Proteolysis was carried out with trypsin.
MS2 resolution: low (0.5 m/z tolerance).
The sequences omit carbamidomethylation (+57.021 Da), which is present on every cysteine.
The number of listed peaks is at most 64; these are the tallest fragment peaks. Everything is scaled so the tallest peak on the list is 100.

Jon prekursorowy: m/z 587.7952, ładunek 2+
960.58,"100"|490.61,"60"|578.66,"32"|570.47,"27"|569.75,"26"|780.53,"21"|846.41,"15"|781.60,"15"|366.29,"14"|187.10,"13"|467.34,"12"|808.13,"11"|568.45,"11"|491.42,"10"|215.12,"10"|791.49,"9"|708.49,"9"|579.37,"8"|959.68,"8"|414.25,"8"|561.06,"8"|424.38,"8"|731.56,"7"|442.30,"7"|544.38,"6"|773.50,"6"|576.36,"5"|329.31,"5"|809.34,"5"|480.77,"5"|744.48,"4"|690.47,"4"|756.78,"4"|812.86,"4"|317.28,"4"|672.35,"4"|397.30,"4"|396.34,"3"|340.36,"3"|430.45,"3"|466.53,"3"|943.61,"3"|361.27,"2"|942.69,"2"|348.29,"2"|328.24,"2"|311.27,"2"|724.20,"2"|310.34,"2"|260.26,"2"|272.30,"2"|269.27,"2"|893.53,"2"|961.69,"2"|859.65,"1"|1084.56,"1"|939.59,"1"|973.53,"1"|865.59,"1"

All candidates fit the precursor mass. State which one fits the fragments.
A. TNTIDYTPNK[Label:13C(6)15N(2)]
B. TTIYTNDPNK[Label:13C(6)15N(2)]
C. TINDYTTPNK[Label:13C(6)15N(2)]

It's C: TINDYTTPNK[Label:13C(6)15N(2)]. Matched b and y ions: 8 for A, 7 for B and 12 for C.

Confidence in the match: 99%
Assigned peaks: a(2)+ at 187.10, b(2)+ at 215.12, y(2)+ at 269.27, b(3)+ at 329.31, y(3)-H2O+ at 348.29, y(3)+ at 366.29, y(4)+ at 467.34, y(8)++ at 480.77, y(5)+ at 568.45, prec-H2O++ at 578.66, b(6)-H2O+ at 690.47, b(6)+ at 708.49, y(6)+ at 731.56, b(7)-H2O+ at 791.49, y(7)+ at 846.41, y(8)-H2O+ at 942.69, y(8)-NH3+ at 943.61, y(8)+ at 960.58, y(8)+ isotope at 961.69